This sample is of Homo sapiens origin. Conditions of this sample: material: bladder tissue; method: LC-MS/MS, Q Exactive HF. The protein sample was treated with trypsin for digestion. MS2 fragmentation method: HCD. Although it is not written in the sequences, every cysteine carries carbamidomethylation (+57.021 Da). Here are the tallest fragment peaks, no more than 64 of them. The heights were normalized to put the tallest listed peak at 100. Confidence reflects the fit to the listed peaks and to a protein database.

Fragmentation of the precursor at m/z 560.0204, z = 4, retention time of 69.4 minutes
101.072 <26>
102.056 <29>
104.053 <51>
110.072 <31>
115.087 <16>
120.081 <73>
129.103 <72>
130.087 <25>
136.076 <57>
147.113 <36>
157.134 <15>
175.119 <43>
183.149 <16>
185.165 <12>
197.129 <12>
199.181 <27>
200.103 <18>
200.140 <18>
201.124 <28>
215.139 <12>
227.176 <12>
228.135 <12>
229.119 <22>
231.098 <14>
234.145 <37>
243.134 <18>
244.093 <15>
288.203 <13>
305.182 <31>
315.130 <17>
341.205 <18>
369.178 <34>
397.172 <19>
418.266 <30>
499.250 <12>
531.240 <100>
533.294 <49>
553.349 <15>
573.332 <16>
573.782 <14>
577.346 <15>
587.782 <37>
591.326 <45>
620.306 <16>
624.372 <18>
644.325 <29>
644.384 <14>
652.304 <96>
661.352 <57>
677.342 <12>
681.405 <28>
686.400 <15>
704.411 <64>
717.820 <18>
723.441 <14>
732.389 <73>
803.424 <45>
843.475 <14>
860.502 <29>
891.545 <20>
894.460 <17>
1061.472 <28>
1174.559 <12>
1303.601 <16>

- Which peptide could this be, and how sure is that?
  KHELM(+15.99)QYDLEMAAQDLASK (confidence 99%)

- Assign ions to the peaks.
  imm(Q)	101.072
imm(E)	102.056
imm(M)	104.053
imm(H)	110.072
y1-H2O	129.103
y1-NH3	130.087
imm(Y)	136.076
y1	147.113
int AQ	200.103
y4-NH3(2+)	201.124
int EL-CO	215.139
int DL	229.119
y2	234.145
int EL	243.134
int QD	244.093
y3	305.182
int AQD	315.130
y4	418.266
b8(2+)	531.240
y5	533.294
b9(2+)	587.782
b5-CH4SO	591.326
y6-NH3	644.325
b10(2+)	652.304
y6	661.352
b11(2+)	717.820
y7	732.389
y8	803.424
b8	1061.472
b9	1174.559
b10	1303.601